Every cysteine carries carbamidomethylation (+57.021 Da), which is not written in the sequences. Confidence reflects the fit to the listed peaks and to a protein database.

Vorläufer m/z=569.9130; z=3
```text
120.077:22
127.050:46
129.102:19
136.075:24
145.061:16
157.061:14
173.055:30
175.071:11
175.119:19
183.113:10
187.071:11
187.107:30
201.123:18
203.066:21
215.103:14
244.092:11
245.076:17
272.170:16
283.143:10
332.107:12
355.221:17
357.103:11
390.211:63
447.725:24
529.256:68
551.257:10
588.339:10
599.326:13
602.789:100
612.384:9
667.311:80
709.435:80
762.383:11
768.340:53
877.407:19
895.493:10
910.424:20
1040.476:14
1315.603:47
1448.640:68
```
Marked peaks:
y1 +R 175.119
y2 +P 272.170
y6++ 390.211
y7++ +D 447.725
y8++ +Y 529.256
y9++ +F 602.789
y10++ +E 667.311
y11 +D 1448.640
y12++ +S 768.340
b2 +GD 173.055
y5-NH3 599.326
y6-NH3 762.383
y7-NH3 877.407
y8-NH3 1040.476
y10-H2O 1315.603
b4-H2O 357.103
a2 145.061
internal-DS-CO 175.071
internal-DS 203.066
internal-DE 245.076
internal-SDE 332.107
immonium Y 136.075
Peptide candidates:
1) GDSDEFYDYTSRPR: 99%
Monoisotopic mass: 1706.7172 Da
Precursor mass error: -0.0 ppm
Protein match: Uncharacterized protein (SMACR_04784, A0A8S9A434)
Taxon: Sordaria macrospora
Neutral mass: 1706.717 Da

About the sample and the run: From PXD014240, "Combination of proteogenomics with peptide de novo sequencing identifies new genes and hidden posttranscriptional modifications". The sample originates from Sordaria macrospora. Recorded for this sample: strain: R19027 (wild type); genotype: wild type; genome: PRJNA391581; material: mycelium; time: 7 days; medium: BMM liquid medium; method: trypsin digestion, pH 8. Digest: trypsin.